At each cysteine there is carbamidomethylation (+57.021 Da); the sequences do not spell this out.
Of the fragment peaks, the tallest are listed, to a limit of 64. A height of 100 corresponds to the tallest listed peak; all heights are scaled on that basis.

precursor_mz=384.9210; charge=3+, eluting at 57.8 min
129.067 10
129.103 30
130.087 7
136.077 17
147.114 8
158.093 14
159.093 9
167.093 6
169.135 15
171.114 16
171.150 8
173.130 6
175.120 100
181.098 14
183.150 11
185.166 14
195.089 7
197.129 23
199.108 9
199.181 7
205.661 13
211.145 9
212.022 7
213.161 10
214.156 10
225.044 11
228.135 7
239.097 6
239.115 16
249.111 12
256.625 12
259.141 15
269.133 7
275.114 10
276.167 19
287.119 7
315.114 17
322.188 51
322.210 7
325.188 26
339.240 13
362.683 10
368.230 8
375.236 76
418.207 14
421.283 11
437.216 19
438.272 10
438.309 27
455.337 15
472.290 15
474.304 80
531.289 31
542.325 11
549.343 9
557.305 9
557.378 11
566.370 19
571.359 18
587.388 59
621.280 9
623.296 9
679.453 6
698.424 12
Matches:
#1 KLPVQIVVTR [almost certain, 99%]
Modifications: none
Precursor mass error: +1.9 ppm
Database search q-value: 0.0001
Source protein: Phospholipid/glycerol acyltransferase domain-containing protein (CHLRE_17g738350v5, A0A2K3CRJ9)
Residues: 180-189
Taxon: Chlamydomonas reinhardtii
Observed mass: 1151.741 Da
Peak labels: 158.093 y1-NH3, 169.135 int(PV-CO), 175.120 y1, 185.166 int(IV-CO), 197.129 int(PV), 211.145 b4-NH3++, 213.161 int(IV), 228.135 int(VQ), 259.141 y2-NH3, 276.167 y2, 322.210 b3-NH3, 325.188 int(PVQ), 339.240 b3, 375.236 y3, 421.283 b4-NH3, 438.272 int(LPVQ), 438.309 b4, 474.304 y4, 549.343 b5-NH3, 566.370 b5, 587.388 y5, 679.453 b6, 698.424 y6-NH3

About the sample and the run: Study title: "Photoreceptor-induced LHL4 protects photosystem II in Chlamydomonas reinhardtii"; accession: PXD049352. The sample was taken from Chlamydomonas reinhardtii. The peptides come from proteins digested with trypsin. MS/MS acquired on Orbitrap Exploris 480.